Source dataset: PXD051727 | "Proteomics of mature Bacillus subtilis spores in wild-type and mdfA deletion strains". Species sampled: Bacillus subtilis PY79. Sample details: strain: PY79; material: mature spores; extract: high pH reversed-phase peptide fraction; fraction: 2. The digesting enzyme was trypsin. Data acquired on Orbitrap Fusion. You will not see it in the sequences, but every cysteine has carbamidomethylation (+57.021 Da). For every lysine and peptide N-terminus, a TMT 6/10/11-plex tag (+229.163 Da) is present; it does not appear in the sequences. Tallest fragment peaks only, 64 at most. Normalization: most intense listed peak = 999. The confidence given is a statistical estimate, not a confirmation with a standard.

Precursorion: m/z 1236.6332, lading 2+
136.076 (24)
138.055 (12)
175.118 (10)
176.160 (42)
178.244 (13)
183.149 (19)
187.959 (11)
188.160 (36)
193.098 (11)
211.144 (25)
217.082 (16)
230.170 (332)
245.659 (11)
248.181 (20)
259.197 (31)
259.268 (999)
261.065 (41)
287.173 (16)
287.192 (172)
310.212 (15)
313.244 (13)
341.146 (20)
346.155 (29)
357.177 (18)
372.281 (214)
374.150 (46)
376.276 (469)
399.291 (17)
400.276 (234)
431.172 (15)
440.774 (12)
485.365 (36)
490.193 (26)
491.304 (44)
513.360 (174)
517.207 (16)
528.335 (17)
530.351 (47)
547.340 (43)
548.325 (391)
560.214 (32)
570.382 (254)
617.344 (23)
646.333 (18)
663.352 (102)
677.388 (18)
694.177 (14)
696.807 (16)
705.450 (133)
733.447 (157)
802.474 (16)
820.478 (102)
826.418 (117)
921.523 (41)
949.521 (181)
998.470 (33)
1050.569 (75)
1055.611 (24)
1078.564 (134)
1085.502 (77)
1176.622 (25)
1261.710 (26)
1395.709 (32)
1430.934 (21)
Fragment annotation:
mz,ion
376.276,y1
548.325,y3
230.170,intact tag
570.382,b4
400.276,b2
372.281,a2
949.521,b7
513.360,b3
287.192,b1
733.447,b5
1078.564,b8
705.450,a5
826.418,y5
820.478,b6
663.352,y4
1085.502,y8
1050.569,a8
491.304,y2
921.523,a7
485.365,a3
998.470,y7
259.197,a1
211.144,int PL
136.076,immonium Y
183.149,int PL-CO
217.082,int SE
802.474,b6-H2O
310.212,int PLV
Top candidate: GILGYSEEPLVSGDYN[+0.9840]GN[+0.9840]K
Chance of being right: 99%
Chemical formula: C104[13C]8H172N22[15N]2O38
Error: +1.8 ppm
Share of listed intensity explained: 67%
Bond coverage: 15 of 18
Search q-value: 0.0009
Protein match: Glyceraldehyde-3-phosphate dehydrogenase 1 (gapA, P09124)
Organism: Bacillus subtilis